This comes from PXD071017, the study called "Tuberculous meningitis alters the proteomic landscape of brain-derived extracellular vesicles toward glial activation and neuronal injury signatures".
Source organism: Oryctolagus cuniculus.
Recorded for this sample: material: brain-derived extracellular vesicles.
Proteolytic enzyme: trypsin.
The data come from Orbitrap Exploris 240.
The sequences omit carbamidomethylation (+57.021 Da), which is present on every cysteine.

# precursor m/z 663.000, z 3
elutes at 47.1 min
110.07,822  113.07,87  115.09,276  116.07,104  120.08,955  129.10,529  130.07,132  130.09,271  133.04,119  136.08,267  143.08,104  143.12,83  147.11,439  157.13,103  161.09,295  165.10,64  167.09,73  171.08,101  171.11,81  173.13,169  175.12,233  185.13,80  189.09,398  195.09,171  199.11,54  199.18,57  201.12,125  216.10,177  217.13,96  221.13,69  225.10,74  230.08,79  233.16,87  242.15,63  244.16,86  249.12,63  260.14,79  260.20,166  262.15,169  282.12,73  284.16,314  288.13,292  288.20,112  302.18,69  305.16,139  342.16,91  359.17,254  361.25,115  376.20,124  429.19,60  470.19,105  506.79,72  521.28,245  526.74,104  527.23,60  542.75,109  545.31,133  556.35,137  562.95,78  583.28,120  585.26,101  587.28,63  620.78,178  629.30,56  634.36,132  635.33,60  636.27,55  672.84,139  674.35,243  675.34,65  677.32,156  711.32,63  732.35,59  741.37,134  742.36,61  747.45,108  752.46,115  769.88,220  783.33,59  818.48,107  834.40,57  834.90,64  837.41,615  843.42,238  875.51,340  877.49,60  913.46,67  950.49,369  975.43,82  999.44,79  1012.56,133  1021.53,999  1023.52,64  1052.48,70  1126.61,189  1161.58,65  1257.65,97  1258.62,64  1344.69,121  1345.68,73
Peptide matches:
* TSIFGHSMGGHGALICTLK (near certain, 99%)
Modifications: only the fixed ones
Cleavages seen: 16 of 18
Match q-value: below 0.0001
Observed mass: 1985.978 Da
Order taken from the database: T1-S2
Fragment assignments:
- y1, 147.11
- y2, 260.20
- y3, 361.25
- y4, 521.28
- y5, 634.36
- y6, 747.45
- y7, 818.48
- y8, 875.51
- y9, 1012.56
- y9^2, 506.79
- y11, 1126.61
- y12, 1257.65
- y13, 1344.69
- y13^2, 672.84
- y14^2, 741.37
- y15^2, 769.88
- y16^2, 843.42
- b2, 189.09
- b3, 302.18
- b10, 975.43
- b12^2, 585.26
- b13^2, 620.78
- b14^2, 677.32
- y1-H2O, 129.10
- y1-NH3, 130.09
- y14-H2O^2, 732.35
- y16-H2O^2, 834.40
- y16-NH3^2, 834.90
- b2-H2O, 171.08
- b3-H2O, 284.16
- a2, 161.09
- AL-CO internal, 157.13
- GH-CO internal, 167.09
- SI-CO internal, 173.13
- AL internal, 185.13
- GH internal, 195.09
- SI internal, 201.12
- HS internal, 225.10
- GAL internal, 242.15
- GHS internal, 282.12
- FGH internal, 342.16
- FGHS internal, 429.19
- immonium H, 110.07
- immonium F, 120.08
- immonium C(cam), 133.04